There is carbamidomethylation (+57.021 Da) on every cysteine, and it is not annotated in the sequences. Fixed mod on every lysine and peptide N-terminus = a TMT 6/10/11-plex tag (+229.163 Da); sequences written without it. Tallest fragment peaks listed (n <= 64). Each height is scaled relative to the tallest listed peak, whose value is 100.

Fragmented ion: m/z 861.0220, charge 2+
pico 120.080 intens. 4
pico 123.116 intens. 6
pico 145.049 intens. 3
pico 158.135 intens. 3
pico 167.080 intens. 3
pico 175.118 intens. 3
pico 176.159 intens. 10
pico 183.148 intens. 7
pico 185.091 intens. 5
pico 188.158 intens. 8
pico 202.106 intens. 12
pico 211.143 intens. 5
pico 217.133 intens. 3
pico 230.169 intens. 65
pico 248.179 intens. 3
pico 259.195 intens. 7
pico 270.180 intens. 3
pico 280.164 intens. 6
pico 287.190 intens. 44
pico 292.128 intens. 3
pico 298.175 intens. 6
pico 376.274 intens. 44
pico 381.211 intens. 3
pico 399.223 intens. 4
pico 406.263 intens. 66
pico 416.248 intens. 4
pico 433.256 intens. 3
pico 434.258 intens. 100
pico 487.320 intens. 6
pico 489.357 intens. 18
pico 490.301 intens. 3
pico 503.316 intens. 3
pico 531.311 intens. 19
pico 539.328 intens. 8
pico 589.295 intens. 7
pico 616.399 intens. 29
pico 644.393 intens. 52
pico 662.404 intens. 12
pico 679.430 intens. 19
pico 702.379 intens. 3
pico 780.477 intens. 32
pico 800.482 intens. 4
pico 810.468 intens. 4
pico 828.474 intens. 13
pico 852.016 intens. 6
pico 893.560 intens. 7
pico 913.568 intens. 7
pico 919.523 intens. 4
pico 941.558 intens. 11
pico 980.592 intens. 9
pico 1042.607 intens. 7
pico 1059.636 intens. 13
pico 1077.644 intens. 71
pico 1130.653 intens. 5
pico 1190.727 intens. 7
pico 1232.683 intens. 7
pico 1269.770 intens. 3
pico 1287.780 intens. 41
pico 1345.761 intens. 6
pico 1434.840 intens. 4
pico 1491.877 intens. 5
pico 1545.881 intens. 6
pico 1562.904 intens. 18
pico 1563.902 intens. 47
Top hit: GFPLPSITW[+3.9949]LK (0.90)
Mods: oxidation to kynurenine on W9
Formula: C78[13C]8H135N15[15N]2O19
Explained intensity: 84%
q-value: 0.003
Order taken from the database: none
Identified fragments: y1 (376.274); y2 (489.357); y3 (679.430); y4 (780.477); y5 (893.560); y6 (980.592); y7 (1077.644); y7^2 (539.328); y8 (1190.727); y9 (1287.780); y10 (1434.840); b1 (287.190); b2 (434.258); b3 (531.311); b4 (644.393); b6 (828.474); b7 (941.558); b8 (1042.607); b9 (1232.683); b10 (1345.761); y3-17 (662.404); y7-18 (1059.636); y9-18 (1269.770); b2-18 (416.248); b6-18 (810.468); a1 (259.195); a2 (406.263); a3 (503.316); a4 (616.399); a6 (800.482); a7 (913.568); p-18^2 (852.016); int(PS-18) (167.080); int(PL-28) (183.148); int(PS) (185.091); int(PL) (211.143); int(LPS-18) (280.164); int(TW[+3.9949]) (292.128); int(LPS) (298.175); int(PSIT) (399.223); int(PSITW[+3.9949]) (589.295); int(PSITW[+3.9949]L) (702.379); F immonium (120.080); tag ion (230.169)

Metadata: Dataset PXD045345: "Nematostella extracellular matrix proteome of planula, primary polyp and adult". The sample was taken from Nematostella vectensis. The study defines the extracellular matrix proteome (matrisome) of the sea anemone Nematostella vectensis and how it changes across life stages. Decellularized mesoglea from planula larvae (3 dpf), primary polyps (10 dpf) and adults was analysed in biological triplicates by TMT9plex quantitative proteomics with high pH fractionation. Experimental condition: material: decellularized mesoglea (extracellular matrix). Proteolysis: trypsin. The instrument in this experiment was Q Exactive.